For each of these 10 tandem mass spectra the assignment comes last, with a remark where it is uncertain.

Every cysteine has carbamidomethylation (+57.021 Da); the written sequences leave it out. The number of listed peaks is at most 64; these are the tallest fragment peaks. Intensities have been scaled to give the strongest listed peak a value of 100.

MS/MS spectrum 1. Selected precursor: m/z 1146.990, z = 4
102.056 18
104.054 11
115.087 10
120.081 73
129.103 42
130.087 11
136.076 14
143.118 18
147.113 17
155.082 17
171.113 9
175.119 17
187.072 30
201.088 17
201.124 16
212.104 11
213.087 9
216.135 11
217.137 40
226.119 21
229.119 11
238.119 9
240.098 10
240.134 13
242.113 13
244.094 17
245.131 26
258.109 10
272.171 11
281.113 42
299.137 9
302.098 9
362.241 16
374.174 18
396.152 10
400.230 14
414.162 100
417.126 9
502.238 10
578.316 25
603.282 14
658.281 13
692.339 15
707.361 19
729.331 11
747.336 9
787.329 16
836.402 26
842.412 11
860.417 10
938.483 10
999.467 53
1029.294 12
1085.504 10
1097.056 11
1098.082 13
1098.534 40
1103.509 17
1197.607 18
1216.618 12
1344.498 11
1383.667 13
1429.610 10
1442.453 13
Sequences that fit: unknown
Measured neutral mass: 4583.931 Da

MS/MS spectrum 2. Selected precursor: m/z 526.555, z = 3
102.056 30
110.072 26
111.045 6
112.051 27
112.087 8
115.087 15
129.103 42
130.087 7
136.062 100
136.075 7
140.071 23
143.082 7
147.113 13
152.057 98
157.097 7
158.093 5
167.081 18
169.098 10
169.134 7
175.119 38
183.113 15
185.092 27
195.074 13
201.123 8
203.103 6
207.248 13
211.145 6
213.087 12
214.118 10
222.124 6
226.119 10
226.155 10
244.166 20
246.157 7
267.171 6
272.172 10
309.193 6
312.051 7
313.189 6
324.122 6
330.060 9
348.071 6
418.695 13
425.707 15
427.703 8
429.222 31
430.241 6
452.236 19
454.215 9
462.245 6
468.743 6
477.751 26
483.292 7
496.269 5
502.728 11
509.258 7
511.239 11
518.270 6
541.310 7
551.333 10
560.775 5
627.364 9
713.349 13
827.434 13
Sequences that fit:
1. ETEVNGHDDAVS(ph)PK: firm, 99%
Measured neutral mass: 1576.643 Da
Assignments:
y1	147.113
y2	244.166
y1-18	129.103
y1-17	130.087
y2-18	226.155
y3-98	313.189
y3-98(2+)	157.097
y5-98	483.292
y7-98	713.349
y8-98(2+)	425.707
y9-98(2+)	454.215
y10-98(2+)	511.239
y11-98(2+)	560.775
b2-18	213.087
a1	102.056
a2	203.103
imm H	110.072

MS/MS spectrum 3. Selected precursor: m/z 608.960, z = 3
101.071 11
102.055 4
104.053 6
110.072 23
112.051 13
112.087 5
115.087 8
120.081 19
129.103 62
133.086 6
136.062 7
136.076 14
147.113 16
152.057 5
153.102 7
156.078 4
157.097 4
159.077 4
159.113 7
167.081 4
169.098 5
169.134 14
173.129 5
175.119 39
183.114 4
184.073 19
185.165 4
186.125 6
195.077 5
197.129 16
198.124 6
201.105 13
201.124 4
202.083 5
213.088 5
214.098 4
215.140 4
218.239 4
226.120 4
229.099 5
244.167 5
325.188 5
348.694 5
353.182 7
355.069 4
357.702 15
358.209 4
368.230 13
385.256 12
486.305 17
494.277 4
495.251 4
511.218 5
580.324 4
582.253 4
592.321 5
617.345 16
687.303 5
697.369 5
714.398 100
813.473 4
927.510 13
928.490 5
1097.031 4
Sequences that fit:
1. SNSKSNS(ph)INVPMTPIR: tentative, 45%
2. SNSKS(ph)NSINVPMTPIR: speculative, 25%
3. SNS(ph)KSNSINVPMTPIR: speculative, 15%
4. S(ph)NSKSNSINVPMTPIR: speculative, 10%
These differ only in where the modification sits.
Measured neutral mass: 1823.858 Da
Assignments (best match):
y1	175.119
y3	385.256
y4	486.305
y5	617.345
y6	714.398
y6(2+)	357.702
y7	813.473
y8	927.510
b2	202.083
y3-17	368.230
y6-17	697.369
y6-18(2+)	348.694
b2-18	184.073
b7-98	687.303
VP-28 internal	169.134
VP internal	197.129
PM-28 internal	201.105
PM internal	229.099
imm M	104.053
imm R-17	112.087
y6(2+)+i	358.209

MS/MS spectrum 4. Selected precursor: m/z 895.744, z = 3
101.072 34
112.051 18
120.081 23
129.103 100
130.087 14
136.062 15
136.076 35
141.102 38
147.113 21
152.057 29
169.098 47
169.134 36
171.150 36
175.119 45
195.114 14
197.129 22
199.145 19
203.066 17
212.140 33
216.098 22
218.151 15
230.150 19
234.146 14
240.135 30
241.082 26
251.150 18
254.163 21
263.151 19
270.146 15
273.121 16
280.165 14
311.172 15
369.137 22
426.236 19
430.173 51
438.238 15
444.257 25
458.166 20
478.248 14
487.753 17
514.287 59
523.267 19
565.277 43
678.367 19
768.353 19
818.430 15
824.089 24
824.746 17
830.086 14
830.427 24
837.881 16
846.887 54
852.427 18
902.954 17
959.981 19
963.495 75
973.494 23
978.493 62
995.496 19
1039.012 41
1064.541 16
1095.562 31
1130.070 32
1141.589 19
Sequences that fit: none found
Measured neutral mass: 2684.210 Da

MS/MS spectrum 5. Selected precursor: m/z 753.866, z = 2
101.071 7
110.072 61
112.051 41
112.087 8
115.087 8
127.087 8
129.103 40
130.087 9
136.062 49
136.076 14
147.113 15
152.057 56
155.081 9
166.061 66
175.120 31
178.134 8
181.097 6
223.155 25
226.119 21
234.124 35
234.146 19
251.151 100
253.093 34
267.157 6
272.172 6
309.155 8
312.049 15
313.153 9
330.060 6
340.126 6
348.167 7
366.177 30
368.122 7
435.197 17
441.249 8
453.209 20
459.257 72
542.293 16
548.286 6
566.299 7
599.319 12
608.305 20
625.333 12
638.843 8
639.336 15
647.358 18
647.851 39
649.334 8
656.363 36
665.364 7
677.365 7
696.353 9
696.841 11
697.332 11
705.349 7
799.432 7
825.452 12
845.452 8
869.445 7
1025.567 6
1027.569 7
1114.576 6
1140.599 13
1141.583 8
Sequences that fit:
1. IHDSITVTT(ph)PQSK: fair, 65%
2. IHDSIT(ph)VTTPQSK: speculative, 25%
3. IHDSITVT(ph)TPQSK: speculative, 5%
These differ only in where the modification sits.
Measured neutral mass: 1505.717 Da
Assignments (best match):
y1	147.113
y2	234.146
y4	459.257
b2	251.151
b3	366.177
b4	453.209
b5	566.299
y1-18	129.103
y1-17	130.087
y4-18	441.249
y5-98	542.293
b3-18	348.167
b4-18	435.197
b5-18	548.286
b6-18	649.334
a2	223.155
PQS internal	313.153
HDS internal	340.126
imm Q	101.071
imm H	110.072

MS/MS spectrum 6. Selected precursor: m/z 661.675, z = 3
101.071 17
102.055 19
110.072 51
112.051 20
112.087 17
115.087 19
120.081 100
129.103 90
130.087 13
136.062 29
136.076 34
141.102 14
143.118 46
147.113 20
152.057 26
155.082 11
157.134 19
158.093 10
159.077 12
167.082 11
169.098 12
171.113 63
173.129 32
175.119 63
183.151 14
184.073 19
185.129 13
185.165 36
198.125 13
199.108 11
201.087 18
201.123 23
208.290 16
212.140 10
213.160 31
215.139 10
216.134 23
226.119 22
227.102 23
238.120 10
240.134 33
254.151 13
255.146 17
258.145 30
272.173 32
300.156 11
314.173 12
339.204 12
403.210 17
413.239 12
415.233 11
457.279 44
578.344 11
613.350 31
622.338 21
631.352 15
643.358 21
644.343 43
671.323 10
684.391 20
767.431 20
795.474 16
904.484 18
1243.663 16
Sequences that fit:
1. VASLGLTPELHT(ph)APLPMR: firm, 98%
Measured neutral mass: 1982.003 Da
Assignments:
y1	175.119
y3	403.210
y5	613.350
y6	684.391
y11(2+)	671.323
b2	171.113
b3	258.145
y1-17	158.093
y7-98	767.431
y8-98	904.484
y11-98	1243.663
y11-98(2+)	622.338
b3-18	240.134
a2	143.118
imm E	102.055
imm H	110.072
imm R-17	112.087

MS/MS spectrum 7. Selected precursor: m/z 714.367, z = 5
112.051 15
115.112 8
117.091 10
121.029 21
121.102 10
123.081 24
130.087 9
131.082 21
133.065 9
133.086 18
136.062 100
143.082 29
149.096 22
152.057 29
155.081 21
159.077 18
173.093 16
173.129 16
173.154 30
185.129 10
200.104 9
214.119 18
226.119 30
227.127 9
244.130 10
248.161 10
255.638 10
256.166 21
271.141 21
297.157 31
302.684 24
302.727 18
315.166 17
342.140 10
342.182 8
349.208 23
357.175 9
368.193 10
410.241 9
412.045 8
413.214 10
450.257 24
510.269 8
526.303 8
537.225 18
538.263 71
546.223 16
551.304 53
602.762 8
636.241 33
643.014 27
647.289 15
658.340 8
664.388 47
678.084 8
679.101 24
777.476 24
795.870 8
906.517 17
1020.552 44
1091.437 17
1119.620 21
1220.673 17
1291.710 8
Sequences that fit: none found
Measured neutral mass: 3566.799 Da

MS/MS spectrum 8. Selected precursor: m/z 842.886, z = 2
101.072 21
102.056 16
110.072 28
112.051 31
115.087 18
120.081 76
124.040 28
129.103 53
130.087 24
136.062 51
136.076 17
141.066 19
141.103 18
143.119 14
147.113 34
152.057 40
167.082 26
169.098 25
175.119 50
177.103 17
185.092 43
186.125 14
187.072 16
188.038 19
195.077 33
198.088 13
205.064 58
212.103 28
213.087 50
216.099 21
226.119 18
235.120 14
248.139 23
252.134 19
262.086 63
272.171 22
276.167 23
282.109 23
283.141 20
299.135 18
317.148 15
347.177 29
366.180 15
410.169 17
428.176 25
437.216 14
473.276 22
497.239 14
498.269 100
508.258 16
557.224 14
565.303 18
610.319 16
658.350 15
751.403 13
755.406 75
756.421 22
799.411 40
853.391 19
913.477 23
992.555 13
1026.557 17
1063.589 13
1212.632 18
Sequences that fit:
1. GM(ox)GIGELASPGQTGS(ph)VK: tentative, 55%
2. GM(ox)GIGELASPGQT(ph)GSVK: tentative, 45%
These differ only in where the modification sits.
Measured neutral mass: 1683.757 Da
Assignments (best match):
y1	147.113
y8	853.391
b2	205.064
b3	262.086
y1-18	129.103
y1-17	130.087
y5-98	473.276
y7-98	658.350
y8-98	755.406
y10-98	913.477
y10-18(2+)	497.239
y11-98	1026.557
y13-98	1212.632
b2-64	141.066
b3-64	198.088
b7-64	610.319
PGQ internal	283.141
imm Q	101.072
imm E	102.056
y8-98+i	756.421

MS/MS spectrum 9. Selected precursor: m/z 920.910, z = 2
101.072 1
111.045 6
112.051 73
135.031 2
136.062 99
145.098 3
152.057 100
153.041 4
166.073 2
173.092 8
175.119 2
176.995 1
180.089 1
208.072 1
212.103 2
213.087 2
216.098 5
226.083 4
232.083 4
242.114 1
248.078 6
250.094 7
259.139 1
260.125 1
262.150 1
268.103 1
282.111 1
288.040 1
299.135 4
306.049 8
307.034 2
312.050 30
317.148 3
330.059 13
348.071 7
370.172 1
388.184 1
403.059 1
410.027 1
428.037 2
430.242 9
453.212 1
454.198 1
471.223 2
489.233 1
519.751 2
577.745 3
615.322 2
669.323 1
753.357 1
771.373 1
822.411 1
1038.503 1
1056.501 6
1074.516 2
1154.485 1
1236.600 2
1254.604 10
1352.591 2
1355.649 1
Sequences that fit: unknown
Measured neutral mass: 1839.805 Da

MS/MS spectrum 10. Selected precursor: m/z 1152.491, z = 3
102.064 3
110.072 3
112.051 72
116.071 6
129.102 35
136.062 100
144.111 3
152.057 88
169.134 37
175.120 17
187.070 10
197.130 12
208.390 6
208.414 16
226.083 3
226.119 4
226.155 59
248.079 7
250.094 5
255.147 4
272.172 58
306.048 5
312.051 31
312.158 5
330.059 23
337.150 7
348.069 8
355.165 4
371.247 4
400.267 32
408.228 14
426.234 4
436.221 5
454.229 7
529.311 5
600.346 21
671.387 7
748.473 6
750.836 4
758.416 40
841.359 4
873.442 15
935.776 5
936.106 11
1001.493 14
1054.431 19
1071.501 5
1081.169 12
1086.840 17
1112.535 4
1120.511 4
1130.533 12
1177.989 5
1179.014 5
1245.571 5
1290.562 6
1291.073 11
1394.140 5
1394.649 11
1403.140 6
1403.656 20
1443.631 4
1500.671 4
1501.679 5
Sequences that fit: unknown
Measured neutral mass: 3454.451 Da

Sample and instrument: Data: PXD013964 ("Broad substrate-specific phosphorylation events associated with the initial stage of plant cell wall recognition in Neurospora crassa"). Sample source (organism): Neurospora crassa. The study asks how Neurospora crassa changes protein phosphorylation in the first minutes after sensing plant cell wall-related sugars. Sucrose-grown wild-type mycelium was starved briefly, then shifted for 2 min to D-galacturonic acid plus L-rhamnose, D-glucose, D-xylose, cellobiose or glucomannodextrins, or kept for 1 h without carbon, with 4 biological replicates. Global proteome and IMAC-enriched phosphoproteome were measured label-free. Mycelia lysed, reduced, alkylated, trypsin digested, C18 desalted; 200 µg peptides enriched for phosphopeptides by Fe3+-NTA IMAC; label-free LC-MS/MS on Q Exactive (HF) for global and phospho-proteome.